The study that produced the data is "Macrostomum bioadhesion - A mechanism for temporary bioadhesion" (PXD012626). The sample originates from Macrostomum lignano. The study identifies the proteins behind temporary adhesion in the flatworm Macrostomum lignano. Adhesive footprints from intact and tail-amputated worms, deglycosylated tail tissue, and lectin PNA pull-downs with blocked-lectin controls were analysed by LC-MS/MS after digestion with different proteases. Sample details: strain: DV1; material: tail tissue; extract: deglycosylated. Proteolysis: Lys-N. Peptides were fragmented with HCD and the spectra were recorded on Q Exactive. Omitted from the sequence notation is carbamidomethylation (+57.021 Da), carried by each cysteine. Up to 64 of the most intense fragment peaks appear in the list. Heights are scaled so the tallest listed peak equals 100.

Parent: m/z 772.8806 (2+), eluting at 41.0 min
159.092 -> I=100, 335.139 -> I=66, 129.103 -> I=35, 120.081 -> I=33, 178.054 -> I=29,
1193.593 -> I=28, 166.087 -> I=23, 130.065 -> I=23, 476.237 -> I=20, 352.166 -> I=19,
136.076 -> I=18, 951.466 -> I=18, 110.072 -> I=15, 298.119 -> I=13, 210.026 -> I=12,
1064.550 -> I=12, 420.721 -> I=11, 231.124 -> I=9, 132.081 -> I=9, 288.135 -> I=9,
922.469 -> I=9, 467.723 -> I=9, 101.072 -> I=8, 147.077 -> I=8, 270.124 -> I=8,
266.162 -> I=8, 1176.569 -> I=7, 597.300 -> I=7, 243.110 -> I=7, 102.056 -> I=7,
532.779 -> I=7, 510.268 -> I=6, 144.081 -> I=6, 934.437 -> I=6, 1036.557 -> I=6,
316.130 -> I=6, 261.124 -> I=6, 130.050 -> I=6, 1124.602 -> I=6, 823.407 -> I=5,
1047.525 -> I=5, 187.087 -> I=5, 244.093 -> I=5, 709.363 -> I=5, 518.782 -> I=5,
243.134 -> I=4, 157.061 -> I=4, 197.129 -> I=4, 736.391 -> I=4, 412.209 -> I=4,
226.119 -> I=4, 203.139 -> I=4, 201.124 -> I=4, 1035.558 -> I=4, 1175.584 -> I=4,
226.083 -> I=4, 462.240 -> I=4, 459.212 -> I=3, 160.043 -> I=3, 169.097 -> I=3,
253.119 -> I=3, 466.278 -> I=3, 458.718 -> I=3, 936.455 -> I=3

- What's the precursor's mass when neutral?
  Multiplying (m/z − 1.00728) by 2 gives a neutral mass of 1543.747 Da.

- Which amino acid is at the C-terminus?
  It is phenylalanine (F).

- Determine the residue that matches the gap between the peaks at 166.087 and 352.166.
  The step is 186.079; tryptophan (W) has residue mass 186.079 and matches it.

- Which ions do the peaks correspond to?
  - 166.09: y1
- 352.17: y2
- 266.16: b2
- 466.28: b4
- 709.36: b6
- 823.41: b7
- 412.21: b7(2+)
- 951.47: b8
- 476.24: b8(2+)
- 1064.55: b9
- 532.78: b9(2+)
- 1193.59: b10
- 597.30: b10(2+)
- 934.44: b8-17
- 467.72: b8-17(2+)
- 1047.53: b9-17
- 1175.58: b10-18
- 1176.57: b10-17
- 1036.56: a9
- 201.12: internal SL
- 226.08: internal NE-18
- 243.11: internal NQ
- 243.13: internal IE
- 244.09: internal NE
- 288.14: internal EW-28
- 298.12: internal EW-18
- 316.13: internal EW
- 101.07: imm. Q
- 102.06: imm. E
- 110.07: imm. H
- 120.08: imm. F
- 159.09: imm. W

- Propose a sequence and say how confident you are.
  KHSLNENQIEWF - secure

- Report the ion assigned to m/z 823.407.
  The peak at m/z 823.407 is b7: the first 7 residues (KHSLNEN), charge 1+.

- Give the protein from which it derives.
  Aconitate hydratase, mitochondrial (A0A1I8GD75), residues 773 to 784; it is shared, with other genes numbering 3.

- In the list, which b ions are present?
  b2, b4, b6, b7, b8, b9 and b10.

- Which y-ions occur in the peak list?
  y1 and y2.